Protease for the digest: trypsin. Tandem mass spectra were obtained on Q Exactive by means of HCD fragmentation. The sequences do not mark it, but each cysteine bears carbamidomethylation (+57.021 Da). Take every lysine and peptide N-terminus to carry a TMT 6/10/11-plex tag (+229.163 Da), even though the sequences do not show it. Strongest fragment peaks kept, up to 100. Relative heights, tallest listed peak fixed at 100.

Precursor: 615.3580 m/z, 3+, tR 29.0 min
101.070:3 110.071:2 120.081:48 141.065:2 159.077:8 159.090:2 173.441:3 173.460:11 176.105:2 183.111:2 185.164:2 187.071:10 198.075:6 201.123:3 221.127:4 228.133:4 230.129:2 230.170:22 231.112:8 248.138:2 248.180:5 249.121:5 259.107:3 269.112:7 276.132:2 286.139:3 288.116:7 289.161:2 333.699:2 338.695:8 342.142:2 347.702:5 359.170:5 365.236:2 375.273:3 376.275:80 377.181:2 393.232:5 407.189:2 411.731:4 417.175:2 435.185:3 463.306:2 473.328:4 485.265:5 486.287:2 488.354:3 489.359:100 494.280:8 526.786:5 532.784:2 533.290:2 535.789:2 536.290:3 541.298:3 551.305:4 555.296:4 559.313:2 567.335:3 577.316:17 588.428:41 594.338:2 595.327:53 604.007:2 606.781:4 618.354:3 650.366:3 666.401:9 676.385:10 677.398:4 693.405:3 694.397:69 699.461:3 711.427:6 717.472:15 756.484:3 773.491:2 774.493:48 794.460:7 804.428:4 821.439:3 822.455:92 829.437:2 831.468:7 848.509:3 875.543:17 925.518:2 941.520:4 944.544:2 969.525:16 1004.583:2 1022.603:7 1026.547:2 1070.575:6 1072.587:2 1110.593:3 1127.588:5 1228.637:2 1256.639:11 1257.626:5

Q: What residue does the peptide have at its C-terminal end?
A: Lysine, K.

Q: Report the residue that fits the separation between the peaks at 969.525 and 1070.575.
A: With a residue mass of 101.048, threonine (T) matches the gap of 101.050.

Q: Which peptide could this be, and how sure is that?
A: {"YTTVQFTGEVLK": 0.99}

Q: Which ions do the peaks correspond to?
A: 376.275 y1 | 489.359 y2 | 588.428 y3 | 717.472 y4 | 774.493 y5 | 875.543 y6 | 1022.603 y7 | 393.232 b1 | 494.280 b2 | 595.327 b3 | 694.397 b4 | 822.455 b5 | 969.525 b6 | 1070.575 b7 | 1127.588 b8 | 1256.639 b9 | 699.461 y4-H2O | 756.484 y5-H2O | 1004.583 y7-H2O | 577.316 b3-H2O | 676.385 b4-H2O | 365.236 a1 | 567.335 a3 | 666.401 a4 | 794.460 a5 | 1228.637 a9 | 141.065 internal TG-H2O | 159.077 internal TG | 183.111 internal TV-H2O | 187.071 internal GE | 201.123 internal TV | 221.127 internal FT-CO | 228.133 internal VQ | 231.112 internal FT-H2O | 248.138 internal QF-CO | 249.121 internal FT | 276.132 internal QF | 286.139 internal GEV | 288.116 internal TGE | 359.170 internal QFT-H2O | 377.181 internal QFT | 435.185 internal FTGE | 101.070 imm Q | 120.081 imm F | 230.170 whole tag

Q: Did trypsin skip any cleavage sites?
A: It has none.

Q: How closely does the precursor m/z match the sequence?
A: Theoretical m/z = 615.3572, thus error = +1.3 ppm.

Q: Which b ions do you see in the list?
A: b1, b2, b3, b4, b5, b6, b7, b8 and b9.